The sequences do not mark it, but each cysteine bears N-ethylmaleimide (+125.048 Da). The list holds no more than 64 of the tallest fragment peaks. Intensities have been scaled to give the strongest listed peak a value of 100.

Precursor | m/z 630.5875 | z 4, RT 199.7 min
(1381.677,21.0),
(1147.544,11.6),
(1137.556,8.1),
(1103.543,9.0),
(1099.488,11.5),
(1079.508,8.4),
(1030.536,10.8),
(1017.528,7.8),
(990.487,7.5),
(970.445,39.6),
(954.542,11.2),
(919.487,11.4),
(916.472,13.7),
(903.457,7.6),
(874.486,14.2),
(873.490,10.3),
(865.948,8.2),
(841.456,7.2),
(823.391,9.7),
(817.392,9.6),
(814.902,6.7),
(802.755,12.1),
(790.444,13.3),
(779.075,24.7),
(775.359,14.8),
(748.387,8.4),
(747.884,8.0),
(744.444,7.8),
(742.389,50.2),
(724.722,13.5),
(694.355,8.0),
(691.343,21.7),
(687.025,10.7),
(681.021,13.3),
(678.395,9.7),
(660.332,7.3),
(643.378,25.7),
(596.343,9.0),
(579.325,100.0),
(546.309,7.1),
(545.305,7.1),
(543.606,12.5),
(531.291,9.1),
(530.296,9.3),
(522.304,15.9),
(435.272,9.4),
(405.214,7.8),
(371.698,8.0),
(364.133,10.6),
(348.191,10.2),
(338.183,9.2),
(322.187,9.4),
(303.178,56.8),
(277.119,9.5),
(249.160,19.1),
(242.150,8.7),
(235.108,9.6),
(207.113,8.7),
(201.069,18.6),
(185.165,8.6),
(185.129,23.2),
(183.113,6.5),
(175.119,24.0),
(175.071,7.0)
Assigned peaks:
- 175.12: y1 +R
- 303.18: y2 +Q
- 531.29: y4 +LD
- 660.33: y5 +E
- 775.36: y6 +D
- 903.46: y7 +K
- 990.49: y8 +S
- 1137.56: y9 +F
- 1381.68: y11 +PF
- 691.34: y11++
- 747.88: y12++ +I
- 865.95: y14++ +HV
- 916.47: y15++ +T
- 687.03: y17+++ +QV
- 724.72: y18+++ +I
- 779.08: y19+++ +Y
- 802.76: y20+++ +A
- 185.13: b2 +LA
- 348.19: b3 +Y
- 338.18: int(VTH)
- 405.21: int(YIQ)
- 748.39: y12++ iso1
Top candidate: LAYIQVTHVIPFFSKDELDQR [almost certain, 99%]
Chemical formula: C117H179N29O33; Calculated mass: 2518.3220 Da; Precursor error: -0.4 ppm; Cleavages seen: 16 of 20; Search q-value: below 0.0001; Source protein: Zizimin, isoform K (Ziz, M9PCG3); Protein positions: 2035-2055
Looks chimeric with: SSNKLLFECYGSLFR [z=3] - b2 175.07, y2 322.19, y3 435.27, y4 522.30, b5 530.30, y5 579.33, b6 643.38, y6 742.39, b7 790.44, b8 919.49, y7 970.45, y8 1099.49, b9 1147.54

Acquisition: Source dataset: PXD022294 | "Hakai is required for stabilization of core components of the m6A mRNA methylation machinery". Sample source (organism): Drosophila melanogaster. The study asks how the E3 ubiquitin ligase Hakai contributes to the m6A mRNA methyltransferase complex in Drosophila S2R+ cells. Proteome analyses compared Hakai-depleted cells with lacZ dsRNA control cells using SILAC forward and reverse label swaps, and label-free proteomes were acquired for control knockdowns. Experimental condition: strain: S2R+; material: cells; genotype: control knockdown (lacZ dsRNA). Enzyme used for proteolysis: trypsin. Mass spectrometer Q Exactive Plus, fragmentation HCD.